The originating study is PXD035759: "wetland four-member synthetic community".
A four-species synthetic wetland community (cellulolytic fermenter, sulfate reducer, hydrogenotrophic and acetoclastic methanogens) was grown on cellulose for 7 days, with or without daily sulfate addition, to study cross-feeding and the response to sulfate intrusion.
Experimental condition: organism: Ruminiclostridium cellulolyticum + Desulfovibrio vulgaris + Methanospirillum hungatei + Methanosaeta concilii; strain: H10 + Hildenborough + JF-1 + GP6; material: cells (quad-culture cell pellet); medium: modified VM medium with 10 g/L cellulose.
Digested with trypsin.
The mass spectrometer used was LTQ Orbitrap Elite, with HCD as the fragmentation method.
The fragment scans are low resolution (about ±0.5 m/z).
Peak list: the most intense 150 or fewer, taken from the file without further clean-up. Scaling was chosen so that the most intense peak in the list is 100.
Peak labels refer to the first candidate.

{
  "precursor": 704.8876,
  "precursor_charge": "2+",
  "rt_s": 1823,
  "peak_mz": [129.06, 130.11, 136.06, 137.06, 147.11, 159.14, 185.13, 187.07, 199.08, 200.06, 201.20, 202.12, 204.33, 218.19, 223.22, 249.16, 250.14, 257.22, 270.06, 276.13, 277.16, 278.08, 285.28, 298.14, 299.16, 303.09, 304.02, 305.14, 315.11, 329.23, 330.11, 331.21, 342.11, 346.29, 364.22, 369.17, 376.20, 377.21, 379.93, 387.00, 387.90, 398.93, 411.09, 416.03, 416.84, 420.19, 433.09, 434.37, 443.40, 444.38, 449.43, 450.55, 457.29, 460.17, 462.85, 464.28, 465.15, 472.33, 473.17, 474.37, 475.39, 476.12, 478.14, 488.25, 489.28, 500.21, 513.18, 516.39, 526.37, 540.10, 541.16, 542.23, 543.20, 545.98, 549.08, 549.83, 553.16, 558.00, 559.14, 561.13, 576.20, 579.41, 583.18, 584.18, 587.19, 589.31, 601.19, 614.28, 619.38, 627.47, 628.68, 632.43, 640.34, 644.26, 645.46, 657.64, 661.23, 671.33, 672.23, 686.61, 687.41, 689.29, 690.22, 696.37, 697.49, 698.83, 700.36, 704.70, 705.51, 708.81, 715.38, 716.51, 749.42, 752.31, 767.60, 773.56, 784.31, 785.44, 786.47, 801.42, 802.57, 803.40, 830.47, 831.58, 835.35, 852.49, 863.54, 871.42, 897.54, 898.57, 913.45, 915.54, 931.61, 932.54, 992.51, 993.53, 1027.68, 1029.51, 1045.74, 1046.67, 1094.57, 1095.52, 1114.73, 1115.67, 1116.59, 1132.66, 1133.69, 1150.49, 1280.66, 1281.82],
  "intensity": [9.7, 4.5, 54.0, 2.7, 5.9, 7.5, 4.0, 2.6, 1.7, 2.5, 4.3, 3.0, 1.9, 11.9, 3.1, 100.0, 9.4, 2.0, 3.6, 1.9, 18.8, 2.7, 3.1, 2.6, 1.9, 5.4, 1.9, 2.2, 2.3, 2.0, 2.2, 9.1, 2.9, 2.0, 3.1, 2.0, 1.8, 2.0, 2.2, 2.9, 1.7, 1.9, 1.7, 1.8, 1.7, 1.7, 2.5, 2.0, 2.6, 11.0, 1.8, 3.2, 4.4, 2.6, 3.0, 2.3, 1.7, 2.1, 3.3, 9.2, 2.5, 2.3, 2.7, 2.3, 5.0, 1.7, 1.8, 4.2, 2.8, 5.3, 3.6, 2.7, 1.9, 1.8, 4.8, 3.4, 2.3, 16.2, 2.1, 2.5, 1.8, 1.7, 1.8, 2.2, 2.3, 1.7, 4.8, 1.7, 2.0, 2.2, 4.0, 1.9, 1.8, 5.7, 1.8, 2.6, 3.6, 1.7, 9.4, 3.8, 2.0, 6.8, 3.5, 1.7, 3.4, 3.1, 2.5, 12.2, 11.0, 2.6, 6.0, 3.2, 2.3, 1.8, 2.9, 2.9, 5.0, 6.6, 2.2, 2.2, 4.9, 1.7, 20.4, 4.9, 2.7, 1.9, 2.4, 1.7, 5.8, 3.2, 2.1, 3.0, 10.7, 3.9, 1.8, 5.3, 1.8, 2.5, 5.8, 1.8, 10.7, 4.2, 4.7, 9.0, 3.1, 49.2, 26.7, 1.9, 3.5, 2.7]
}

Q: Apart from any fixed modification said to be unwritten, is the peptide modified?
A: No reportable modification.

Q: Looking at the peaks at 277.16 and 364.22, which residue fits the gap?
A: With a residue mass of 87.03, serine (S) matches the gap of 87.06.

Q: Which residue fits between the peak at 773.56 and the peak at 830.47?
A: Spacing 56.91 -> glycine (G), residue mass 57.02.

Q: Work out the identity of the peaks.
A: 147.11 = y1, 218.19 = y2, 331.21 = y3, 444.38 = y4, 773.56 = y7, 830.47 = y8, 931.61 = y9, 1132.66 = y11, 277.16 = b2, 364.22 = b3, 129.06 = y1-H2O, 1114.73 = y11-H2O, 1115.67 = y11-NH3, 558.00 = y11-H2O^2, 346.29 = b3-H2O, 460.17 = b4-H2O, 619.38 = b6-NH3, 835.35 = b8-NH3, 249.16 = a2, 831.58 = y8+i, 932.54 = y9+i, 1116.59 = y11-NH3+i, 1133.69 = y11+i

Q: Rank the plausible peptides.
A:
#1 YISNTGSEIILAK	99%

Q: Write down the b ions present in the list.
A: b2 and b3.

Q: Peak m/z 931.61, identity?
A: That's y9 at m/z 931.61, in other words the last 9 residues (TGSEIILAK), charge 1+.